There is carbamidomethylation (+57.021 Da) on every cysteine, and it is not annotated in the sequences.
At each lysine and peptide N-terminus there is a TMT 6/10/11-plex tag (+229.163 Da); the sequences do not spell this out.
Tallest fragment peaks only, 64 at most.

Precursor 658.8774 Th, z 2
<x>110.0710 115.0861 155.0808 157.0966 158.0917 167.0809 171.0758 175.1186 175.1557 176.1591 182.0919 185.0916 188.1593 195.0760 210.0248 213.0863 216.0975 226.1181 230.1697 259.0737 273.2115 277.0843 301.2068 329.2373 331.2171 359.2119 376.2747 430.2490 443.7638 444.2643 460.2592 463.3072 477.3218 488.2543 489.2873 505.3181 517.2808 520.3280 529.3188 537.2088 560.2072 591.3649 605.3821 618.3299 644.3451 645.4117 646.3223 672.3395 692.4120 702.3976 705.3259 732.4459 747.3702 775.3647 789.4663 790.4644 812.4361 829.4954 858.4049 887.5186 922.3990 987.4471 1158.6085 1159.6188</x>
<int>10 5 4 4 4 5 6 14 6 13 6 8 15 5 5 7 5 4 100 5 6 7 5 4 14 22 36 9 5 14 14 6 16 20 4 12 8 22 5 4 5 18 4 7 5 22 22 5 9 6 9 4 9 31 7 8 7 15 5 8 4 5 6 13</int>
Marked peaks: [(376.2747, "y1"), (477.3218, "y2"), (645.4117, "y4"), (732.4459, "y5"), (829.4954, "y6"), (359.2119, "b1"), (488.2543, "b2"), (672.3395, "b4"), (331.2171, "a1"), (460.2592, "a2"), (644.3451, "a4"), (230.1697, "tag ion")]
Ranked matches: {"EEPSPATK": 0.99}
Modified residues: only the fixed ones; Molecular formula: C52[13C]8H99N11[15N]2O19; Monoisotopic mass: 1315.7389 Da; Precursor error: +1.0 ppm; Backbone bonds with an ion: 6 of 7; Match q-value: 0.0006; Source protein: Disks large-associated protein 4 (DLGAP4, Q9Y2H0); Taxon: Homo sapiens; Neutral mass: 1315.740 Da; Residues the ladder does not order: P5-A6

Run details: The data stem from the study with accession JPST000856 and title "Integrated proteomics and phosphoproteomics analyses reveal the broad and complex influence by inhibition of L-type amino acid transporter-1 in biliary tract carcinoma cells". Derived from Homo sapiens. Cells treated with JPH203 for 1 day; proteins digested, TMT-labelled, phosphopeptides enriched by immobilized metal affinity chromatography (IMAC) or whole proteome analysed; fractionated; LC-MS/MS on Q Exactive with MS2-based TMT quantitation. Recorded for this sample: strain: KKU-100; material: biliary tract cancer cells; extract: whole proteome. For digestion, trypsin was used. Data acquired on Q Exactive.